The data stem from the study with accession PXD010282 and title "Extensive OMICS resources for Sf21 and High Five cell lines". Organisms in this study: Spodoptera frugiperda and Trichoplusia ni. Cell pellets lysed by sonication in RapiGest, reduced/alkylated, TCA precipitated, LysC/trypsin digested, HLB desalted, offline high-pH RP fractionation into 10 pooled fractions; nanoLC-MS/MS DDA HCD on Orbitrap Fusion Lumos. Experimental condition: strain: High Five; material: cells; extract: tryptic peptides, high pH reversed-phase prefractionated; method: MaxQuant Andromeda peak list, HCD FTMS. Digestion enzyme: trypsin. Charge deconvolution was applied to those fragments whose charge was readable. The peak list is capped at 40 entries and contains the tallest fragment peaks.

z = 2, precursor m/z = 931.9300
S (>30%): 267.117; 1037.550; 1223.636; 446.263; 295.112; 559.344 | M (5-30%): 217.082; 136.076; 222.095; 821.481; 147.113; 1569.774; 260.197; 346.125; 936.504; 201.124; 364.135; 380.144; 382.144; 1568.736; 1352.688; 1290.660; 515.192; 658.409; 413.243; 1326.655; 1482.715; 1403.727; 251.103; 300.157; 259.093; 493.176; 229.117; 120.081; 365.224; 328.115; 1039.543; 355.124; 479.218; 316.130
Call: MYSEEWTDYVIGELK [firm]
Modified residues: none; Elemental formula: C85H123N17O28S; Error: +0.6 ppm; From protein: DNA primase large subunit (LOC113501495, A0A7E5WDG2); Protein's organism: Trichoplusia ni
Identified fragments:
- 136.076: Imm-Y
- 147.113: y1
- 217.082: internal SE
- 251.103: internal YS
- 259.093: internal EE
- 260.197: y2
- 267.117: a2
- 295.112: b2
- 300.157: internal IGE
- 316.130: internal EW
- 328.115: internal SEE-H2O
- 346.125: internal SEE
- 364.135: b3-H2O
- 380.144: internal YSE
- 382.144: b3
- 413.243: internal IGEL
- 446.263: y4
- 493.176: b4-H2O
- 559.344: y5
- 658.409: y6
- 821.481: y7
- 936.504: y8
- 1037.550: y9
- 1223.636: y10
- 1352.688: y11
- 1568.736: y13